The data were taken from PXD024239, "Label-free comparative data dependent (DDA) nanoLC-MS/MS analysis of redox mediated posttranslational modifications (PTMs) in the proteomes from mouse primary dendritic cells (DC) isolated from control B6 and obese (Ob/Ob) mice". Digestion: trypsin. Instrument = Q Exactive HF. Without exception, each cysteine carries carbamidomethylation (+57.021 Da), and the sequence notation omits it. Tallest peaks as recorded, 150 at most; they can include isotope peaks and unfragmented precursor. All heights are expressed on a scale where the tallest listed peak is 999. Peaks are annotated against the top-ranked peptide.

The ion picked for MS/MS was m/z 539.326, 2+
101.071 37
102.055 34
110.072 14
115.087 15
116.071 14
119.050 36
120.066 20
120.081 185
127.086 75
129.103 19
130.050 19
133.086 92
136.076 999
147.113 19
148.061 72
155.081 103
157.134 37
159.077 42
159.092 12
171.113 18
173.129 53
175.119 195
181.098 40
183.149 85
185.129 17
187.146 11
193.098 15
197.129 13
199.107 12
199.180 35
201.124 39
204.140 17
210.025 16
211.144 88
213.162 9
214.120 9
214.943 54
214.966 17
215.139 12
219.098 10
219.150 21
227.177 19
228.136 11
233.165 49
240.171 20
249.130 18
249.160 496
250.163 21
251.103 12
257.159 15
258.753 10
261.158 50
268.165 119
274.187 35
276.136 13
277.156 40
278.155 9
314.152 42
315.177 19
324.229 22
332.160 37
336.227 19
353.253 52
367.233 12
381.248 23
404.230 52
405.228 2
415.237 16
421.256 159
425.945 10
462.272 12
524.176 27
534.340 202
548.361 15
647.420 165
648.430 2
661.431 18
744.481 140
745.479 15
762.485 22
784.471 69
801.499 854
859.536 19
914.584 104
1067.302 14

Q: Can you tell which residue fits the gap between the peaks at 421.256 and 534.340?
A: Taking the difference yields 113.084, in agreement with leucine or isoleucine (L/I), residue mass 113.084.

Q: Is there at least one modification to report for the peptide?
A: No.

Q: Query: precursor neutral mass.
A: 1076.637 Da, obtained as 2 × (m/z − 1.00728).

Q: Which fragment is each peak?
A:
- 175.12: y1 +R
- 274.19: y2 +V
- 421.26: y3 +F
- 534.34: y4 +L
- 647.42: y5 +L
- 744.48: y6 +P
- 801.50: y7 +G
- 914.58: y8 +L
- 277.16: b2 +YL
- 257.16: y2-17
- 404.23: y3-17
- 784.47: y7-17
- 249.16: a2
- 127.09: internal GP-28
- 155.08: internal GP
- 171.11: internal LG
- 183.15: internal PL-28
- 199.18: internal LL-28
- 211.14: internal PL
- 227.18: internal LL
- 233.17: internal LF-28
- 261.16: internal LF
- 268.17: internal LGP
- 324.23: internal PLL
- 381.25: internal LGPL
- 120.08: immonium F
- 136.08: immonium Y
- 250.16: a2 M+1
- 745.48: y6 M+1

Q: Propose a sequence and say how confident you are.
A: YLGPLLFVR (prob. 0.99)

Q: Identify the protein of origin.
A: Polyunsaturated fatty acid lipoxygenase ALOX15 (Alox15, P39654), residues 56 to 64.

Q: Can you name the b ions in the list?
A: b2.

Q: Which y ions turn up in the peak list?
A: y1, y2, y3, y4, y5, y6, y7 and y8.